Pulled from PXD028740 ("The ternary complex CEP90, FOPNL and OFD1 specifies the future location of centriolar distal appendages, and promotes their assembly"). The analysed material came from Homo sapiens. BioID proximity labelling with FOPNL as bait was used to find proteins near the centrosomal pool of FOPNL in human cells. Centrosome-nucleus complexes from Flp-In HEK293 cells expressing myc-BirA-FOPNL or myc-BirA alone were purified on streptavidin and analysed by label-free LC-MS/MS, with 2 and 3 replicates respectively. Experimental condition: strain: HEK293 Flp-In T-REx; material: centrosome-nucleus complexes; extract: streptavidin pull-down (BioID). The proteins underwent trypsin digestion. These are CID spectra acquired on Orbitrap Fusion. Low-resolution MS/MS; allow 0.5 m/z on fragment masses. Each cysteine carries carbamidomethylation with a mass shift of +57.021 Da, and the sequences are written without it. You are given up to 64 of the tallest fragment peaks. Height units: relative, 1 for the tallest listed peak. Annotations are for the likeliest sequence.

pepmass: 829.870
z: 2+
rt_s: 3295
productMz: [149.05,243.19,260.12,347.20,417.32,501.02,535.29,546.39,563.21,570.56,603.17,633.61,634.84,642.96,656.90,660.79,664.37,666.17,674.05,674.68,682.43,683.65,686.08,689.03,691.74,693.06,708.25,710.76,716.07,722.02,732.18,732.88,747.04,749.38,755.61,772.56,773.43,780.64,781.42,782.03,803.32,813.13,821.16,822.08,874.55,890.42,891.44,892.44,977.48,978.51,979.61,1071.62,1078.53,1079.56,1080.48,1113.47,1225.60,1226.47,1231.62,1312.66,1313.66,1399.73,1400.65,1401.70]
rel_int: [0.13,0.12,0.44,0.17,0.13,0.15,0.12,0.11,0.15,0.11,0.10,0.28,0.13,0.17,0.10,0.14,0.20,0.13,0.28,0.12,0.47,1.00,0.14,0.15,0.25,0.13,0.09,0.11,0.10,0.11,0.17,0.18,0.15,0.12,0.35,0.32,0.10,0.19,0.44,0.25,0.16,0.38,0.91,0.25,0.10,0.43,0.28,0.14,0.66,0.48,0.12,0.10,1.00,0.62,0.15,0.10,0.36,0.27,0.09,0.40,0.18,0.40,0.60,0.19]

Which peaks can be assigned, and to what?
417.32,y3
546.39,y4
803.32,y6
890.42,y7
977.48,y8
1078.53,y9
1225.60,y10
1312.66,y11
656.90,y11²⁺
1399.73,y12
260.12,b2
347.20,b3
682.43,b6
1113.47,b10
243.19,b2-NH3
563.21,b5-H2O
664.37,b6-H2O
821.16,precursor-H2O²⁺
891.44,y7 M+1
978.51,y8 M+1
1079.56,y9 M+1
1226.47,y10 M+1
1313.66,y11 M+1

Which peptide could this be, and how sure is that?
MQSSFTSSEQELER (almost certain)

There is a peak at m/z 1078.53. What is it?
Ion y9 is the peak at m/z 1078.53: the last 9 residues (TSSEQELER), charge 1+.

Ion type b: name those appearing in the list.
b2, b3, b6 and b10.